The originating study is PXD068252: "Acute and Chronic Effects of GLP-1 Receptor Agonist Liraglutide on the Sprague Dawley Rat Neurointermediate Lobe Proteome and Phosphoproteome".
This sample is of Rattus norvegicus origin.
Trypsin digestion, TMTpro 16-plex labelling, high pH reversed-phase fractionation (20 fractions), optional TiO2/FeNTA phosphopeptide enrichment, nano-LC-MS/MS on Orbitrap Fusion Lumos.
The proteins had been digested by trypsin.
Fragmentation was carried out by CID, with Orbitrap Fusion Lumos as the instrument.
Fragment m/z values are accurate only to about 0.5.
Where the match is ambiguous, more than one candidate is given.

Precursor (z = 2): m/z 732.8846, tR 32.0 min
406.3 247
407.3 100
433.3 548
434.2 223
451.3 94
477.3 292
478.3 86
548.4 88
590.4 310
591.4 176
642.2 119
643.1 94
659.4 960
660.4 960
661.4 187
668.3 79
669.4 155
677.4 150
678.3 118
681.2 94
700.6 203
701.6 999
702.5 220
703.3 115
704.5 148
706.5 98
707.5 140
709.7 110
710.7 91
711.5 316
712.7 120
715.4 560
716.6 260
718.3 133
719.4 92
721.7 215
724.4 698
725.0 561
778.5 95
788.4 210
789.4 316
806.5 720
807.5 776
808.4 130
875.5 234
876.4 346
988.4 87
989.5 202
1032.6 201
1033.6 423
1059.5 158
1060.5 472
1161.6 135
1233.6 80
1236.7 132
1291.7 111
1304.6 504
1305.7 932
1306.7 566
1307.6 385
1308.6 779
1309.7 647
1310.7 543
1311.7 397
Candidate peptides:
  [+304.2071]-TALSEPEGNSR, probability 0.99
PTMs: a TMTpro tag on the N-terminus
Formula: C54[13C]7H102N16[15N]2O23
Monoisotopic mass: 1463.7541 Da
Share of listed intensity explained: 23%
Bond coverage: 6 of 10
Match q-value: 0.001
Identified fragments:
b1 406.3
y4 433.3
y4 13C 434.2
b2 477.3
b2 13C 478.3
b3 590.4
y6 659.4
b4 677.4
a5 778.5
y7 788.4
b5 806.5
y8 875.5
y9 988.4
b7 1032.6
y10 1059.5